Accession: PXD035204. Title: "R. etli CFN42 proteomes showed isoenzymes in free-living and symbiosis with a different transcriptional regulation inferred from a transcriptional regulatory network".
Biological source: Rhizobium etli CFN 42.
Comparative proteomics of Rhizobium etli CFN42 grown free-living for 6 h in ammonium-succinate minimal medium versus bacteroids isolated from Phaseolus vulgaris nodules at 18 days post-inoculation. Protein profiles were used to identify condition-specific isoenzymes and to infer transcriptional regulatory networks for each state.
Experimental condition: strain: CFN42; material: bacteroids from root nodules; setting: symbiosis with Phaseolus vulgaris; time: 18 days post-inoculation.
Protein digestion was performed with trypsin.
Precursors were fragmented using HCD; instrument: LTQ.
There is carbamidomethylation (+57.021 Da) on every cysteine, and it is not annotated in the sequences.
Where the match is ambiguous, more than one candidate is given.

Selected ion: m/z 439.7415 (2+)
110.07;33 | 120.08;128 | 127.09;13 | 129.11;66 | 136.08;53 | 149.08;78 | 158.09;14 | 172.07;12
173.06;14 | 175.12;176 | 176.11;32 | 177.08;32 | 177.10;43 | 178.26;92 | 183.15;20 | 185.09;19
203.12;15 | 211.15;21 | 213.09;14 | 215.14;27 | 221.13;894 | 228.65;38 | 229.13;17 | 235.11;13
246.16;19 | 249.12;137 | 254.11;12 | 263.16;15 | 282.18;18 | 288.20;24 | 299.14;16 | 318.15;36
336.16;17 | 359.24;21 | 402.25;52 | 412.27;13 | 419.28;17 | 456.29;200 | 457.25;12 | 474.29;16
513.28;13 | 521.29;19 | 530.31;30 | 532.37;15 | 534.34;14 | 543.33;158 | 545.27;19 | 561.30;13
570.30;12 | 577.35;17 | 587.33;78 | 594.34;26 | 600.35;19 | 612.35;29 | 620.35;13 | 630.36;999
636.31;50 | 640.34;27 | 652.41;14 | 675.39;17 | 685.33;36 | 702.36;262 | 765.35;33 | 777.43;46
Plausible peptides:
  TFSSPLAR, 99%
Mods: none; Formula: C39H63N11O12; Calculated monoisotopic mass: 877.4658 Da; Backbone bonds with an ion: 7 of 7; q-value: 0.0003; Protein match: Acetyltransferase component of pyruvate dehydrogenase complex (pdhB, Q2K8W5); Species: Rhizobium etli; Order taken from the database: none
Fragment matches:
110.07;33 (unassigned) | 120.08;128 (F immonium) | 127.09;13 (unassigned) | 129.11;66 (unassigned) | 136.08;53 (unassigned) | 149.08;78 (unassigned) | 158.09;14 (y_1-NH3) | 172.07;12 (unassigned)
173.06;14 (unassigned) | 175.12;176 (y_1) | 176.11;32 (unassigned) | 177.08;32 (unassigned) | 177.10;43 (unassigned) | 178.26;92 (unassigned) | 183.15;20 (int PL-CO) | 185.09;19 (int SP)
203.12;15 (unassigned) | 211.15;21 (int PL) | 213.09;14 (unassigned) | 215.14;27 (unassigned) | 221.13;894 (a_2) | 228.65;38 (y_4²⁺) | 229.13;17 (y_2-NH3) | 235.11;13 (int FS)
246.16;19 (y_2) | 249.12;137 (b_2) | 254.11;12 (unassigned) | 263.16;15 (y_5-H2O²⁺) | 282.18;18 (int PLA) | 288.20;24 (unassigned) | 299.14;16 (unassigned) | 318.15;36 (b_3-H2O)
336.16;17 (b_3) | 359.24;21 (y_3) | 402.25;52 (unassigned) | 412.27;13 (unassigned) | 419.28;17 (unassigned) | 456.29;200 (y_4) | 457.25;12 (unassigned) | 474.29;16 (unassigned)
513.28;13 (unassigned) | 521.29;19 (unassigned) | 530.31;30 (unassigned) | 532.37;15 (unassigned) | 534.34;14 (unassigned) | 543.33;158 (y_5) | 545.27;19 (unassigned) | 561.30;13 (unassigned)
570.30;12 (unassigned) | 577.35;17 (unassigned) | 587.33;78 (unassigned) | 594.34;26 (unassigned) | 600.35;19 (unassigned) | 612.35;29 (y_6-H2O) | 620.35;13 (unassigned) | 630.36;999 (y_6)
636.31;50 (unassigned) | 640.34;27 (unassigned) | 652.41;14 (unassigned) | 675.39;17 (unassigned) | 685.33;36 (unassigned) | 702.36;262 (unassigned) | 765.35;33 (unassigned) | 777.43;46 (y_7)